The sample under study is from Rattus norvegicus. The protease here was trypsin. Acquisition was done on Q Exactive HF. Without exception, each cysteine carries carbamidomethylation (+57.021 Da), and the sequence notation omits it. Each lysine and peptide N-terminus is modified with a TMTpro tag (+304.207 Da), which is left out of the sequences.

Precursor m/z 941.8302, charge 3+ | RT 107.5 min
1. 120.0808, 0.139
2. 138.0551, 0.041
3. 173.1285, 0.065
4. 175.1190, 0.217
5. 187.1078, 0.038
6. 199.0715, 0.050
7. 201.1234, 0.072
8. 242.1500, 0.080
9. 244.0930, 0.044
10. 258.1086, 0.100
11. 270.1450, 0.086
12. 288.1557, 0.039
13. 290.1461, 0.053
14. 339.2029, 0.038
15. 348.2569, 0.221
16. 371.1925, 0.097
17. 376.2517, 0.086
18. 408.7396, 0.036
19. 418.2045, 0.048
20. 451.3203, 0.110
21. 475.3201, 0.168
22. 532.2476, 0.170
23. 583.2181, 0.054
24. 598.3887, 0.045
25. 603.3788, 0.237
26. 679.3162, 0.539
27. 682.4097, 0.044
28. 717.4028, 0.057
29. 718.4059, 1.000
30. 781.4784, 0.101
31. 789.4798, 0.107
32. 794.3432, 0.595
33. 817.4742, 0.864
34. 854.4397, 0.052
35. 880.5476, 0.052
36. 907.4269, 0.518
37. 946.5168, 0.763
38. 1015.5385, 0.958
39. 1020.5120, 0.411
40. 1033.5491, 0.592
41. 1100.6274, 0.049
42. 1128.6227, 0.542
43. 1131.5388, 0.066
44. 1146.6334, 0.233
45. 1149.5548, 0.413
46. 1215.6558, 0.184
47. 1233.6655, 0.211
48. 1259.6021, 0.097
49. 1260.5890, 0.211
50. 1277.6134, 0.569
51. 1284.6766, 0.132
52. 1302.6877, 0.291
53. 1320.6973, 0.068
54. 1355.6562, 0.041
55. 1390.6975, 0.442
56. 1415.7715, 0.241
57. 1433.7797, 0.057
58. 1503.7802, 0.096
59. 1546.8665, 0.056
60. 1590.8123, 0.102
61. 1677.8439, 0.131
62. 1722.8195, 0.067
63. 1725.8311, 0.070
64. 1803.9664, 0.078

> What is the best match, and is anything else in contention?
AVQDVESLSSLIQEILDFNQDR
Confidence in the match: 0.99

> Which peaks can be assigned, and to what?
120.0808 (immonium F), 173.1285 (int(SL-CO)), 175.1190 (y1), 201.1234 (int(SL)), 242.1500 (int(IQ)), 244.0930 (int(QD)), 258.1086 (int(QE)), 270.1450 (int(SLS-H2O)), 288.1557 (int(SLS)), 290.1461 (y2), 348.2569 (a1), 371.1925 (int(IQE)), 376.2517 (b1), 418.2045 (y3), 475.3201 (b2), 532.2476 (y4), 603.3788 (b3), 679.3162 (y5), 718.4059 (b4), 789.4798 (a5), 794.3432 (y6), 817.4742 (b5), 907.4269 (y7), 946.5168 (b6), 1015.5385 (b7-H2O), 1020.5120 (y8), 1033.5491 (b7), 1128.6227 (b8-H2O), 1131.5388 (y9-H2O), 1146.6334 (b8), 1149.5548 (y9), 1215.6558 (b9-H2O), 1233.6655 (b9), 1259.6021 (y10-H2O), 1260.5890 (y10-NH3), 1277.6134 (y10), 1302.6877 (b10-H2O), 1320.6973 (b10), 1390.6975 (y11), 1415.7715 (b11-H2O), 1433.7797 (b11), 1503.7802 (y12), 1546.8665 (b12), 1590.8123 (y13), 1677.8439 (y14), 1803.9664 (b14)

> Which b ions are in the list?
b1, b2, b3, b4, b5, b6, b7, b8, b9, b10, b11, b12 and b14.

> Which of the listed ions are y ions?
y1, y2, y3, y4, y5, y6, y7, y8, y9, y10, y11, y12, y13 and y14.

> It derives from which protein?
E3 ubiquitin-protein ligase RNF14 (Rnf14, A6J3G1), residues 192 to 213; it is shared, with other genes numbering 1.

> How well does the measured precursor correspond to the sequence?
theoretical_mz=941.8280; error=+2.3 ppm.